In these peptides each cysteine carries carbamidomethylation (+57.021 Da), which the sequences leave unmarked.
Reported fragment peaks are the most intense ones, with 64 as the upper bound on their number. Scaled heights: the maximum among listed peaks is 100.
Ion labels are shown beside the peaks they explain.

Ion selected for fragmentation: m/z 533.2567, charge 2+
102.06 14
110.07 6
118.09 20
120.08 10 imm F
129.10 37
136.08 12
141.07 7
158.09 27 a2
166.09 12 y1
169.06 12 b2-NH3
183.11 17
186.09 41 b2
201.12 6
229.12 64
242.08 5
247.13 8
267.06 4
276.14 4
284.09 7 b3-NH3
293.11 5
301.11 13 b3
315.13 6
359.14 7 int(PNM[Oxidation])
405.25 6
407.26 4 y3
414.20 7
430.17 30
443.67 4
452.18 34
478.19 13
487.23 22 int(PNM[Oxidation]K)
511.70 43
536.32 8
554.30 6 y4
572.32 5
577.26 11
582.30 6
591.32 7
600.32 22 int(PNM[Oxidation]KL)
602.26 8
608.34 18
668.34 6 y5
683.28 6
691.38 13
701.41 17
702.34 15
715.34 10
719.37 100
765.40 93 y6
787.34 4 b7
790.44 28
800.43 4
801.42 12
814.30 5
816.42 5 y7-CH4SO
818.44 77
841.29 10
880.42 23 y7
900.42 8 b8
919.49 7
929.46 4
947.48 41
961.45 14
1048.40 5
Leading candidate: NADPNM[Oxidation]KLF
Probability: 99%
Molecular formula: C46H72N12O15S
Precursor mass error: +2.6 ppm
Cleavages seen: 7 of 8
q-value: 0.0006
Order taken from the database: N1-A2

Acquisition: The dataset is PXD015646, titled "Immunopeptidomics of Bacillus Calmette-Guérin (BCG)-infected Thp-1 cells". No protease was used to prepare these peptides. The instrument was Orbitrap Fusion Lumos.